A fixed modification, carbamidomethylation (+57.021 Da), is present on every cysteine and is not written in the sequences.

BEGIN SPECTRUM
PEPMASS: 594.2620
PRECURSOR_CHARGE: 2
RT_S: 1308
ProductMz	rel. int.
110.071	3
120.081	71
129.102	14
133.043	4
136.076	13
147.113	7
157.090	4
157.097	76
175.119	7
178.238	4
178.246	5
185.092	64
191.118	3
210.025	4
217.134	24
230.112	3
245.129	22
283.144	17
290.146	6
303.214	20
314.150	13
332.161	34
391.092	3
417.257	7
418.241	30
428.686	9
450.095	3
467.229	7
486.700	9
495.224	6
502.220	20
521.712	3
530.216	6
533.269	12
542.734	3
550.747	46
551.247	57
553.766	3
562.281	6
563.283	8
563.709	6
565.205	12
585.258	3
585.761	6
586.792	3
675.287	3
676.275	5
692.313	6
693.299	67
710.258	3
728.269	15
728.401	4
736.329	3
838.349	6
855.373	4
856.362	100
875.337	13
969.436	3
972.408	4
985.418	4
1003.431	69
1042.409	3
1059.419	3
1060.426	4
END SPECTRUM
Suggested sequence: SPFYCDN[Deamidated]RK [confident]
Modifications: deamidation on N7 | Elemental formula: C51H74N14O17S | Monoisotopic mass: 1186.5077 Da | Error: +1.5 ppm | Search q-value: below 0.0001 | Order not fixed by the main ion series: none
Assignments:
- Imm-F, 120.081
- y1-H2O, 129.102
- Imm-C(cam), 133.043
- Imm-Y, 136.076
- y1, 147.113
- a2, 157.097
- b2, 185.092
- internal PF-CO, 217.134
- internal PF, 245.129
- y2, 303.214
- b3-H2O, 314.150
- b3, 332.161
- internal CDN[Deamidated], 391.092
- y3, 418.241
- y6(2+), 428.686
- a4, 467.229
- b4, 495.224
- y7(2+), 502.220
- y4, 533.269
- y8(2+), 550.747
- y8(2+) iso1, 551.247
- precursor-H2O(2+), 585.258
- y5-H2O, 675.287
- y5-NH3, 676.275
- y5, 693.299
- y6-H2O, 838.349
- y6, 856.362
- y7-H2O, 985.418
- y7, 1003.431

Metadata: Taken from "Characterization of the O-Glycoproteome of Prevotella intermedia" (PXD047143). Taxon: Prevotella intermedia ATCC 25611 = DSM 20706. Sample conditions: strain: ATCC 25611. Proteins were subjected to digestion with trypsin. Peptides were fragmented with HCD and the spectra were recorded on Orbitrap Fusion Lumos.